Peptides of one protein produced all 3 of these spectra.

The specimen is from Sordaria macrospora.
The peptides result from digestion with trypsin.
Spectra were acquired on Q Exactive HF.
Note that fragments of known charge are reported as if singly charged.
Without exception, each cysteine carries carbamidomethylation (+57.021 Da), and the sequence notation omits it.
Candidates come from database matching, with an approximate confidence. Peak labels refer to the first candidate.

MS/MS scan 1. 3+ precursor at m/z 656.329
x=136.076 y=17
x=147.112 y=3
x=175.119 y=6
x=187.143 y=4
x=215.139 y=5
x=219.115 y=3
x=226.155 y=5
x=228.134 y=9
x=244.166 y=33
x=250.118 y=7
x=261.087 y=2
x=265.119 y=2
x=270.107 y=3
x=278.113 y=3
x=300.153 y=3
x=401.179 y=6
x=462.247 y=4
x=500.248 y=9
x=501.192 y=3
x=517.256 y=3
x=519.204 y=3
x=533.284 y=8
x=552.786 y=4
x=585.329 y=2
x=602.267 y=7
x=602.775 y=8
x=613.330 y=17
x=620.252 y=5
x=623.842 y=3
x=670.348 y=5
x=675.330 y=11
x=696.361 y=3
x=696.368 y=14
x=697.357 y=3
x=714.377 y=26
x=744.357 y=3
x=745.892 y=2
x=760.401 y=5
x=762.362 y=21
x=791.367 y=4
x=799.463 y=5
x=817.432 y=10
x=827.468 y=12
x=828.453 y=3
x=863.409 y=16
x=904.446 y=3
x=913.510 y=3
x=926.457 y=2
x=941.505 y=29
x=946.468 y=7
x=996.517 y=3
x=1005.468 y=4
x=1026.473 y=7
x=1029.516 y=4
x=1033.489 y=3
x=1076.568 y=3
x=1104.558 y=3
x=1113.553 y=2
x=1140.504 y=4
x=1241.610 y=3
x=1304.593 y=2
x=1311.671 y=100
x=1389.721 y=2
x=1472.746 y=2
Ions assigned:
147.112,y1
244.166,y2
517.256,y5
675.330,y7
762.362,y8
863.409,y9
1026.473,y10
401.179,b3
500.248,b4
613.330,b5
714.377,b6
827.468,b7
941.505,b8
1104.558,b9
552.786,b9++
226.155,y2-H2O
744.357,y8-H2O
696.368,b6-H2O
697.357,b6-NH3
462.247,b8-H2O++
799.463,a7
913.510,a8
1076.568,a9
187.143,internal LT-CO
215.139,internal LT
228.134,internal IN
250.118,internal NY-CO
265.119,internal YT
270.107,internal GDP
278.113,internal NY
136.076,imm(Y)
Match: REDVLTINYTSGTTGDPK 99%

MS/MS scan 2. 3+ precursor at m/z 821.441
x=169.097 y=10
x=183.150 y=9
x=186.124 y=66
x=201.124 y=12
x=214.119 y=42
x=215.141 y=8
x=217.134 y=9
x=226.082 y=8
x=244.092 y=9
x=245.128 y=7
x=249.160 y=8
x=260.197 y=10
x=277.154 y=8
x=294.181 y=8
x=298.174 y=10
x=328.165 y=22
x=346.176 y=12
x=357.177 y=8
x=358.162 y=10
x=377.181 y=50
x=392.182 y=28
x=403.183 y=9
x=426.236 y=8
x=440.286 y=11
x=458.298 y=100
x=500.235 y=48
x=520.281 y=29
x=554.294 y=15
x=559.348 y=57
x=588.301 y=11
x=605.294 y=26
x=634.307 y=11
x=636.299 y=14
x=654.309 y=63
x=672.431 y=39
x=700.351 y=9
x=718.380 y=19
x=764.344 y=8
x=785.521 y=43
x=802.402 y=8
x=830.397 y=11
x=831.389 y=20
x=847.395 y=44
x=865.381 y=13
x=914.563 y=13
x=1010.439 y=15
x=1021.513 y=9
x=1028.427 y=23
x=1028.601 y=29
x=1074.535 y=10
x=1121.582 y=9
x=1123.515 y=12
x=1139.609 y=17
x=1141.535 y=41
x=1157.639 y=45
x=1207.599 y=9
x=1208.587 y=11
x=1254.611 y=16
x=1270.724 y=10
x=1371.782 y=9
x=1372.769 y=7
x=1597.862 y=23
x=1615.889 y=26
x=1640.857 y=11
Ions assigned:
260.197,y2
458.298,y4
559.348,y5
672.431,y6
785.521,y7
914.563,y8
1028.601,y9
1157.639,y10
1270.724,y11
1371.782,y12
1615.889,y14
214.119,b2
377.181,b3
605.294,b5
718.380,b6
440.286,y4-H2O
1597.862,y14-H2O
830.397,b7-NH3
186.124,a2
215.141,internal TI
217.134,internal PF-CO
226.082,internal EN-H2O
244.092,internal EN
245.128,internal PF
249.160,internal YL-CO
277.154,internal YL
328.165,internal PFT-H2O
346.176,internal PFT
357.177,internal IEN
358.162,internal DIE
392.182,internal YLD
588.301,internal PFTIE
Match: NVYLDIEPFTIENELLTPTLK 99%

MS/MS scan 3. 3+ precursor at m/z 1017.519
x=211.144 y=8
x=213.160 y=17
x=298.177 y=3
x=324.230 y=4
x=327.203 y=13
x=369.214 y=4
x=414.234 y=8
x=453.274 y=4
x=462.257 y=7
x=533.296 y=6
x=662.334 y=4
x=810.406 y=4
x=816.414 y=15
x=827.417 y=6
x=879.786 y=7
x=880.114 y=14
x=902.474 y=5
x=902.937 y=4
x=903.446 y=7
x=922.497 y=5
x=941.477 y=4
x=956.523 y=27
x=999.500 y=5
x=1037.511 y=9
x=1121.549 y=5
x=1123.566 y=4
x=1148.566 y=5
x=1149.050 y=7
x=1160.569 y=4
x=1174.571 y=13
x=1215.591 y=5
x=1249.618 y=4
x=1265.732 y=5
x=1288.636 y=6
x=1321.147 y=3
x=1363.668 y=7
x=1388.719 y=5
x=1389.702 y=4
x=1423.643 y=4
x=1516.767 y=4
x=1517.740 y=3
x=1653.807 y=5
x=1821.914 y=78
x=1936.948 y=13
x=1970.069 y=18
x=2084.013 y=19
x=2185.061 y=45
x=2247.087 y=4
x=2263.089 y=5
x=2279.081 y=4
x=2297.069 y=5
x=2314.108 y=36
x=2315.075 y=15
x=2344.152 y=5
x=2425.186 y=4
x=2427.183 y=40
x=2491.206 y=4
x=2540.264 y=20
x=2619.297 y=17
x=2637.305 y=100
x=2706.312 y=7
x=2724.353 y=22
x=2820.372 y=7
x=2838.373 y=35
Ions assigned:
462.257,y4
533.296,y5
662.334,y6
922.497,y8
1037.511,y9
1174.571,y10
1388.719,y12
1516.767,y13
1653.807,y14
827.417,y14++
1821.914,y16
1936.948,y17
2084.013,y18
2185.061,y19
2314.108,y20
2427.183,y21
2540.264,y22
2637.305,y23
2724.353,y24
2838.373,y25
213.160,b2
327.203,b3
414.234,b4
902.937,y16-NH3++
2297.069,y20-NH3
1149.050,y20-NH3++
2619.297,y23-H2O
2706.312,y24-H2O
2820.372,y25-H2O
211.144,internal PL
298.177,internal SPL
324.230,internal PLL
453.274,internal PLLE
903.446,y16-NH3++ isotope
Match: LVNSPLLETFDPAHQTLHDLFEASVEK 99%

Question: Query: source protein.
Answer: AMP-dependent synthetase/ligase domain-containing protein (SMACR_02381, A0A8S8ZQL4).

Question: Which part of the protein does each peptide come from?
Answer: LVNSPLLETFDPAHQTLHDLFEASVEK (45-71), REDVLTINYTSGTTGDPK (253-270), NVYLDIEPFTIENELLTPTLK (654-674).

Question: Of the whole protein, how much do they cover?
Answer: 9% of the protein: 66 of 705 residues.